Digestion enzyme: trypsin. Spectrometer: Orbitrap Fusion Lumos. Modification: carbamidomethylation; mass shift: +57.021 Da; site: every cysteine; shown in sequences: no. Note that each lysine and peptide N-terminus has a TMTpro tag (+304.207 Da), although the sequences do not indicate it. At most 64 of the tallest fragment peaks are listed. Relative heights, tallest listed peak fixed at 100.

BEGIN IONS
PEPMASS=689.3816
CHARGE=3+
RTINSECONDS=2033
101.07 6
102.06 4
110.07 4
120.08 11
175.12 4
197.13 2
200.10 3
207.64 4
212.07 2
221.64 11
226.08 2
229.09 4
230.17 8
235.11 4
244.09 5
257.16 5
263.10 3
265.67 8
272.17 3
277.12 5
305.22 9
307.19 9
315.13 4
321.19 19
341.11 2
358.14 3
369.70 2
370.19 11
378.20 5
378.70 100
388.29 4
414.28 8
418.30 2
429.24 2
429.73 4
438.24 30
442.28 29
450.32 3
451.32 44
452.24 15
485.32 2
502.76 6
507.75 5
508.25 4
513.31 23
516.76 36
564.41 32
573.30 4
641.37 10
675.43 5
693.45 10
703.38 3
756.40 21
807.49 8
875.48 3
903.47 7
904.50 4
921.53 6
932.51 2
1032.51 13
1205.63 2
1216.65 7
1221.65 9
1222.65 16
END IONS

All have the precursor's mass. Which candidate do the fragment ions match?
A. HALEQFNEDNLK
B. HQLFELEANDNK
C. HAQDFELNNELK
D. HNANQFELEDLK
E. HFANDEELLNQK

C
Looking at matched b and y ions, we get 6 for A, 3 for B, 17 for C, 4 for D and 3 for E.

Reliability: 0.99
Fragment annotation:
  451.32 y1
  564.41 y2
  693.45 y3
  807.49 y4
  442.28 b1
  221.64 b1++
  513.31 b2
  257.16 b2++
  641.37 b3
  321.19 b3++
  756.40 b4
  378.70 b4++
  903.47 b5
  452.24 b5++
  1032.51 b6
  516.76 b6++
  573.30 b7++
  369.70 b4-H2O++
  370.19 b4-NH3++
  507.75 b6-H2O++
  508.25 b6-NH3++
  414.28 a1
  485.32 a2
  875.48 a5
  200.10 internal AQ
  229.09 internal NN
  235.11 internal DF-CO
  244.09 internal QD
  263.10 internal DF
  277.12 internal FE
  315.13 internal AQD
  358.14 internal NNE
  101.07 imm Q
  102.06 imm E
  110.07 imm H
  120.08 imm F
  305.22 cleaved tag